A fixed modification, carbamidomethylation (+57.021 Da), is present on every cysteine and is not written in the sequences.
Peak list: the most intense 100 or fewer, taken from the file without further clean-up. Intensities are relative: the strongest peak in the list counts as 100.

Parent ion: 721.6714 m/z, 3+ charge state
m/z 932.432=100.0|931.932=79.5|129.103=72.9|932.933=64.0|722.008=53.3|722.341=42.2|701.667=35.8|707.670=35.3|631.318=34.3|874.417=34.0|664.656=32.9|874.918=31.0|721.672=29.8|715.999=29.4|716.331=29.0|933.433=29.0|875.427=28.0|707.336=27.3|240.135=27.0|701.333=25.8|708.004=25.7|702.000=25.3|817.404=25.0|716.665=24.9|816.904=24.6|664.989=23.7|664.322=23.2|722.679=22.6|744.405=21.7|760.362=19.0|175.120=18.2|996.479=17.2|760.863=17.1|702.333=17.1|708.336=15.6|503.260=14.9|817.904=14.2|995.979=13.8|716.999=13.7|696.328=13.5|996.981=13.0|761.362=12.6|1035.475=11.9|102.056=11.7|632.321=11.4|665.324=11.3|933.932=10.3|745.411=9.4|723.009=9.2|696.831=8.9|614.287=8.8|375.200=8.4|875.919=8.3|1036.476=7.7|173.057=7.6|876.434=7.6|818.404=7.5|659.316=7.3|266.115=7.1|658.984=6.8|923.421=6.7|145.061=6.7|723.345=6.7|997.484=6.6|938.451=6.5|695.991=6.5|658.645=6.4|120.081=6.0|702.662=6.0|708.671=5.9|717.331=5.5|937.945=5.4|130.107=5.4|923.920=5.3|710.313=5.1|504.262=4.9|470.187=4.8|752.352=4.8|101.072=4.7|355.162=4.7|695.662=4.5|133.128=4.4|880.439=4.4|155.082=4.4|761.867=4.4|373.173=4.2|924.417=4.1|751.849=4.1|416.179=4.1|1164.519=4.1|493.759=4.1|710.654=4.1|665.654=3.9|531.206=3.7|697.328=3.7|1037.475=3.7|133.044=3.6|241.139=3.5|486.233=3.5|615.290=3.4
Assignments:
m/z 175.120: y1
m/z 375.200: y3
m/z 503.260: y4
m/z 631.318: y5
m/z 744.405: y6
m/z 1035.475: y8
m/z 1164.519: y9
m/z 696.328: y11^2
m/z 760.362: y12^2
m/z 816.904: y13^2
m/z 874.417: y14^2
m/z 931.932: y15^2
m/z 995.979: y16^2
m/z 664.322: y16^3
m/z 173.057: b1
m/z 416.179: b3
m/z 531.206: b4
m/z 710.313: b11^2
m/z 486.233: y4-NH3
m/z 614.287: y5-NH3
m/z 751.849: y12-NH3^2
m/z 923.421: y15-NH3^2
m/z 145.061: a1
m/z 715.999: precursor-NH3^3
m/z 721.672: precursor^3
m/z 101.072: immonium Q
m/z 102.056: immonium E
m/z 133.044: immonium C(cam)
m/z 504.262: y4+i
m/z 615.290: y5-NH3+i
m/z 632.321: y5+i
m/z 664.656: y16^3+i
m/z 664.989: y16^3+2i
m/z 665.324: y16^3+3i
m/z 696.831: y11^2+i
m/z 697.328: y11^2+2i
m/z 716.331: precursor-NH3^3+i
m/z 716.665: precursor-NH3^3+2i
m/z 716.999: precursor-NH3^3+3i
m/z 722.008: precursor^3+i
m/z 722.341: precursor^3+2i
m/z 722.679: precursor^3+3i
m/z 745.411: y6+i
m/z 752.352: y12-NH3^2+i
m/z 760.863: y12^2+i
m/z 761.362: y12^2+2i
m/z 761.867: y12^2+3i
m/z 817.404: y13^2+i
m/z 817.904: y13^2+2i
m/z 818.404: y13^2+3i
m/z 874.918: y14^2+i
m/z 875.427: y14^2+2i
m/z 923.920: y15-NH3^2+i
m/z 924.417: y15-NH3^2+2i
m/z 932.432: y15^2+i
m/z 932.933: y15^2+2i
m/z 933.433: y15^2+3i
m/z 996.479: y16^2+i
m/z 996.981: y16^2+2i
m/z 997.484: y16^2+3i
m/z 1036.476: y8+i
m/z 1037.475: y8+2i
Putative IDs:
#1 (carb)-EKDDIQRAECMLQQAER, probability 99%
Formula: C85H143N29O33S2; Bond coverage: 13 of 16; Species: Homo sapiens

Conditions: The sample material stems from Homo sapiens. Experimental condition: extract: whole proteome; method: triplex SILAC (light/medium/heavy), basic reversed-phase fractionation, Q Exactive; silac mix: light DMSO, medium lenalidomide 1 uM, heavy lenalidomide 10 uM; fraction: 14. Digestion enzyme: trypsin. Fragmentation by HCD.